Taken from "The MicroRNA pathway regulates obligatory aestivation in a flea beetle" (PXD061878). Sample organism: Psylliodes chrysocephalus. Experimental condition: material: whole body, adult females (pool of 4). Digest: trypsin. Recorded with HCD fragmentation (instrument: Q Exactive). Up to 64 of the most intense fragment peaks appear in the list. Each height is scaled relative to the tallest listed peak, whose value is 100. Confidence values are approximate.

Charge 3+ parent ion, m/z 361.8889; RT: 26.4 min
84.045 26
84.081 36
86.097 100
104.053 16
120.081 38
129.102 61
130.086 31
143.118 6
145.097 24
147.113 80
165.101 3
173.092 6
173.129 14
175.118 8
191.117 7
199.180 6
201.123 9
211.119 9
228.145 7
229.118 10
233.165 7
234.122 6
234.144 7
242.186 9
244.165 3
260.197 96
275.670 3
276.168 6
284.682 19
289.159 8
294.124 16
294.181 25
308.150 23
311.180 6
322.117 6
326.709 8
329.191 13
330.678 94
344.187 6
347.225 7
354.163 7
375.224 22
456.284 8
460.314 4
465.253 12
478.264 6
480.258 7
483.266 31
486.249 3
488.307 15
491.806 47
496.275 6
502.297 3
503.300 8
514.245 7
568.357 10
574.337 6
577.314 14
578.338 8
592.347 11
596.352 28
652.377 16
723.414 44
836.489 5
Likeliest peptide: TARPGLLDLK (confidence 0.99)
Calculated monoisotopic mass: 1082.6448 Da
Error: +0.1 ppm
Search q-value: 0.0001
From protein: ACB domain-containing protein (PSYICH_LOCUS15095, A0A9P0GNR4)
Position in protein: 43-52
Residues the ladder does not order: P4-G5
Interpreted peaks: 147.113 [y1], 260.197 [y2], 375.224 [y3], 488.307 [y4], 456.284 [y8 2+], 491.806 [y9 2+], 173.092 [b2], 329.191 [b3], 165.101 [b3 2+], 483.266 [b5], 596.352 [b6], 129.102 [y1-H2O], 130.086 [y1-NH3], 242.186 [y2-H2O], 311.180 [b3-H2O], 465.253 [b5-H2O], 578.338 [b6-H2O], 145.097 [a2], 568.357 [a6], 201.123 [internal LD-CO], 228.145 [internal AR], 229.118 [internal LD], 496.275 [internal PGLLD], 84.081 [imm(K-NH3)], 86.097 [imm(L/I)]